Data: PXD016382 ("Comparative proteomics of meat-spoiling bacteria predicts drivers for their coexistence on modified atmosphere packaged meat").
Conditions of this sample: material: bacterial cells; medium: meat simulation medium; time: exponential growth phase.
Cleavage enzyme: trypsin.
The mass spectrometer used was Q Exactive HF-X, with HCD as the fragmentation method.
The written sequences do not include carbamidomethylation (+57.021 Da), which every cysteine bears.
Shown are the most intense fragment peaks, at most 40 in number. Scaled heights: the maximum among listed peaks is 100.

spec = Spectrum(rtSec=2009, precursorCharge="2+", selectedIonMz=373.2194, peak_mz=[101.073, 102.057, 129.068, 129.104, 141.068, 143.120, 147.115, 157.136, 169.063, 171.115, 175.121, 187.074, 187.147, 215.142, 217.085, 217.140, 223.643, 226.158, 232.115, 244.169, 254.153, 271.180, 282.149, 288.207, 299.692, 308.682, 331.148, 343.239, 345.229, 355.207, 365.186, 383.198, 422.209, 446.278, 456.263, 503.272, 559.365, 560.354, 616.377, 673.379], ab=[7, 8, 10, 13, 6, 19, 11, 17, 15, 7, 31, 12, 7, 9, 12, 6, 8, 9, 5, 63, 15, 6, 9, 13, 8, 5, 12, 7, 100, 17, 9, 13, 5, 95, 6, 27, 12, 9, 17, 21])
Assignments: a1 = 102.057 | internal-GL-CO = 143.120 | b2-H2O = 169.063 | internal-GL = 171.115 | y1 = 175.121 | b2 = 187.074 | internal-LT-CO = 187.147 | internal-LT = 215.142 | y4²⁺ = 223.643 | y2-NH3 = 271.180 | b3-H2O = 282.149 | y2 = 288.207 | y6-H2O²⁺ = 299.692 | y3 = 345.229 | b4-H2O = 383.198 | y4 = 446.278 | y5 = 559.365
Interpretation: EGLTGIR (moderate, 80%); EGITGIR (very low, 15%)
These differ only by I and L, which have the same mass.